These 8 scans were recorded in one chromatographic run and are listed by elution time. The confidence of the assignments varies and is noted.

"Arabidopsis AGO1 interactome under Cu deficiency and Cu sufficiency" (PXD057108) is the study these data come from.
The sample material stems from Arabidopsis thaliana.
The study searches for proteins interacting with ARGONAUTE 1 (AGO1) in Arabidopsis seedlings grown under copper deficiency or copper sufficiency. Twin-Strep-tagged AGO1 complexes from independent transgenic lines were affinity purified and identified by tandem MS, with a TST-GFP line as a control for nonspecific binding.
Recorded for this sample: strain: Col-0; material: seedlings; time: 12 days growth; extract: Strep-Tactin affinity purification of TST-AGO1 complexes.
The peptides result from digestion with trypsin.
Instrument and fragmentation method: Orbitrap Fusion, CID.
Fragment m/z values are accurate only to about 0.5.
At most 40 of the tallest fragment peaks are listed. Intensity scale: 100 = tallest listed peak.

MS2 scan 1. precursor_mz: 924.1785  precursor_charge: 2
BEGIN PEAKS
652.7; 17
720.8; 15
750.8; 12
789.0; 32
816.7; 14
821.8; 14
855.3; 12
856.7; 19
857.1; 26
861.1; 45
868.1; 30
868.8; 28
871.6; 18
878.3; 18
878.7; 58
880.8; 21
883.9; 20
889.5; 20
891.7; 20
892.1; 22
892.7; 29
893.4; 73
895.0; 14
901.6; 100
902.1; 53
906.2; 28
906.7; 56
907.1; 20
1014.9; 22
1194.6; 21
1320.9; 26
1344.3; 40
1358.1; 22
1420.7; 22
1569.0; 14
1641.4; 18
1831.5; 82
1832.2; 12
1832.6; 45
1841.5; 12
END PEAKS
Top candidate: unassigned

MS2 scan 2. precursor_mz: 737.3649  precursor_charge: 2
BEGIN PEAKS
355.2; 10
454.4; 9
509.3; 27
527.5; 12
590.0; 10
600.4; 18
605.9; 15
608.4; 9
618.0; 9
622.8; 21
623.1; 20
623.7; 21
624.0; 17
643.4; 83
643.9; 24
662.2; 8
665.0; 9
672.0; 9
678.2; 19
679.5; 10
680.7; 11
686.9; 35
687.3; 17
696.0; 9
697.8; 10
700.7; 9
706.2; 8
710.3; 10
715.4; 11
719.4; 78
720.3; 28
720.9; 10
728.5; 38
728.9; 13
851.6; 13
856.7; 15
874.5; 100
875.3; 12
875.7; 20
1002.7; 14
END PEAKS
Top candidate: TSGPEKPVNESGSGK
Posterior probability: 90%
Mods: none; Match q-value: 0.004
Explained peaks:
874.5	y9
643.4	y13++
728.5	prec-H2O++
686.9	y14++
678.2	y7 or y14-H2O++
600.4	b6
1002.7	y10
679.5	b7-H2O

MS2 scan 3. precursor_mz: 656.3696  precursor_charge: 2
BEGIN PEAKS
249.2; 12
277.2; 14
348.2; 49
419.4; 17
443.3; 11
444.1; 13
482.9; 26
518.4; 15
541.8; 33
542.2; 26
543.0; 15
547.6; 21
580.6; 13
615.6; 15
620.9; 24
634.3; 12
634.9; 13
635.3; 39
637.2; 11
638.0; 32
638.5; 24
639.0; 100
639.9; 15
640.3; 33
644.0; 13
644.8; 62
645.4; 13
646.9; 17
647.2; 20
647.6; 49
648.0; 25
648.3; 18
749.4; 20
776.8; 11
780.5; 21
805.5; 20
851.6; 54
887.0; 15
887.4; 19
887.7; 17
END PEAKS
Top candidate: no reliable match

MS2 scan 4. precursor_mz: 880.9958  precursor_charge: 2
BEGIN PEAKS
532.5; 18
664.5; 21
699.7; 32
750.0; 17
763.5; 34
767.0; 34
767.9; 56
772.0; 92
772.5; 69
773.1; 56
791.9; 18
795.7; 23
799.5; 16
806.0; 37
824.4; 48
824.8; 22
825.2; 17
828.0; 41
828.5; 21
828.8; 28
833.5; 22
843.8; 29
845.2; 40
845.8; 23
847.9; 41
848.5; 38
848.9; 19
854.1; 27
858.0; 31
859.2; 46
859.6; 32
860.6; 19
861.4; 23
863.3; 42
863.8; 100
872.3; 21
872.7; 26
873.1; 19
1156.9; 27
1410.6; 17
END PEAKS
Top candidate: FAPTTSPLSIEKDVKK
Posterior probability: 60%
Explained peaks:
772.0	y14++
859.6	y7
1156.9	y10
872.3	prec-H2O++
860.6	y7 M+1

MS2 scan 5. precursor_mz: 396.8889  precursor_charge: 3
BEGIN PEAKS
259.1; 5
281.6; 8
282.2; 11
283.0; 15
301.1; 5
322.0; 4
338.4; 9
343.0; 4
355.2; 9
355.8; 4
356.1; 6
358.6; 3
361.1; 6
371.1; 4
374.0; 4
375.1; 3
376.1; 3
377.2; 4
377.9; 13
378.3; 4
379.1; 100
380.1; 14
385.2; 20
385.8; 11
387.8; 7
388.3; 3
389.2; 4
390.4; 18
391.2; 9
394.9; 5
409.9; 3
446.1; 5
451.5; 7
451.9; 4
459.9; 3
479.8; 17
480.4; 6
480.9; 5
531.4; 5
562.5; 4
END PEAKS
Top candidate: not identified

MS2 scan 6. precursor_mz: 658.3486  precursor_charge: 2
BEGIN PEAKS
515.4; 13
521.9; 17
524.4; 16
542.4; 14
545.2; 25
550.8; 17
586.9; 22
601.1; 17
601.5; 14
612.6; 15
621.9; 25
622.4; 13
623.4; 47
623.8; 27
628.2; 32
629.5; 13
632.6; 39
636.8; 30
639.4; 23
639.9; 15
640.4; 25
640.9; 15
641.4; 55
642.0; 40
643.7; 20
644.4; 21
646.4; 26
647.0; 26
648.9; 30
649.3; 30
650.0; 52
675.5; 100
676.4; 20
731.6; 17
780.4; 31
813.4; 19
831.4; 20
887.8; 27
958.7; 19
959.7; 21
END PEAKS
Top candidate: EIEIGVPSSTQR
Posterior probability: 90%
Mods: none; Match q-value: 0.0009
Explained peaks:
675.5	y6
641.4	b6
623.4	b6-H2O
649.3	prec-H2O++
676.4	y6 M+1
831.4	y8
524.4	b5-H2O
542.4	b5

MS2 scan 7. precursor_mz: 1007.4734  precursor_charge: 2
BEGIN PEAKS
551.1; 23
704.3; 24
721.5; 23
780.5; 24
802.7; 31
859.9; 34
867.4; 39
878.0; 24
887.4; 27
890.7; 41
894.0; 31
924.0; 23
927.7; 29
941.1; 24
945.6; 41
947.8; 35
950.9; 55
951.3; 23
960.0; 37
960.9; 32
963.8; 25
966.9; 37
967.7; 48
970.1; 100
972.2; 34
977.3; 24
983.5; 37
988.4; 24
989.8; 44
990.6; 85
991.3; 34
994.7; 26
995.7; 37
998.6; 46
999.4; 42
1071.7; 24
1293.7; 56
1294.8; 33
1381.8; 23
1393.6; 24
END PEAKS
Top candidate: AFSNMAVGYNNVDVEAANK
Posterior probability: 55%
Explained peaks:
1293.7	y12
998.6	prec-H2O++
972.2	y18++
1294.8	y12 M+1
704.3	b7-NH3
721.5	b7
551.1	b5

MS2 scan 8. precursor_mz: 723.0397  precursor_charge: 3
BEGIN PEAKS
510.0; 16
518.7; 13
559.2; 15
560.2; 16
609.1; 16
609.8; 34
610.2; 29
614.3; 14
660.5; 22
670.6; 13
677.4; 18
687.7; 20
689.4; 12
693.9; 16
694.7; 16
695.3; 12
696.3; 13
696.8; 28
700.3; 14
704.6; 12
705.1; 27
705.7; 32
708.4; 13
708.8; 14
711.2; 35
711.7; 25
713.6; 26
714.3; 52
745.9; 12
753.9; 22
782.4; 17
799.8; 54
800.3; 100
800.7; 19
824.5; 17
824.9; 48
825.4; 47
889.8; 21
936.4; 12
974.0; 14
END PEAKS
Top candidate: unassigned